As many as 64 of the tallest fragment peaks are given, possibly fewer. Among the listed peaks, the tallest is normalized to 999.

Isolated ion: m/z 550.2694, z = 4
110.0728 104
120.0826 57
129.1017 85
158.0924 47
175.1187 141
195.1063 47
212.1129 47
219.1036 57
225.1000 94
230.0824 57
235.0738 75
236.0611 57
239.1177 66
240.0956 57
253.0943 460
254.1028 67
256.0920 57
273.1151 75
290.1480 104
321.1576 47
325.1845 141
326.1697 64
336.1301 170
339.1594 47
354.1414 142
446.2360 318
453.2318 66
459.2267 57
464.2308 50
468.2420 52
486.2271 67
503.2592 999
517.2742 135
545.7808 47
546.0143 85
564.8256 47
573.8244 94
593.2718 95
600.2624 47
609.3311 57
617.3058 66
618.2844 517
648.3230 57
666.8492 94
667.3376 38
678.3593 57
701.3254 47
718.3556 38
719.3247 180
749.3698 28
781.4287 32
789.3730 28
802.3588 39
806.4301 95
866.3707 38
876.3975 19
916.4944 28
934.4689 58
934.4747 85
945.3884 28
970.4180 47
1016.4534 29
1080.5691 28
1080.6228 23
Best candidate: DHTKPVQQVLADM(ox)TNGGVDR as its M+1 isotope, 90%
Modifications: oxidation on M13
Share of listed intensity explained: 58%
Neutral mass: 2197.048 Da (M+1 peak)
Residues the ladder does not order: D1-H2, K4-V6, G17-V18
Peaks accounted for:
- 110.0728: immonium H
- 158.0924: y1-NH3
- 175.1187: y1
- 225.1000: a2
- 253.0943: b2
- 273.1151: y2-NH3
- 290.1480: y2
- 336.1301: b3-H2O
- 354.1414: b3
- 446.2360: y4
- 459.2267: b8-NH3++
- 464.2308: b4-H2O
- 486.2271: y5-NH3
- 503.2592: y5
- 517.2742: b9++
- 573.8244: b10++
- 600.2624: y6-NH3
- 609.3311: b11++
- 617.3058: y6
- 666.8492: b12++
- 678.3593: b6
- 701.3254: y7-NH3
- 718.3556: y7
- 806.4301: b7
- 934.4747: b8

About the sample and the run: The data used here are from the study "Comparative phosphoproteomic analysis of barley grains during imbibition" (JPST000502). The sample: organism: Hordeum vulgare; strain: Golden Promise; material: embryo; extract: phosphopeptide enrichment (HAMMOC, titania). Proteolytic enzyme: trypsin. The mass spectrometer was TripleTOF 5600.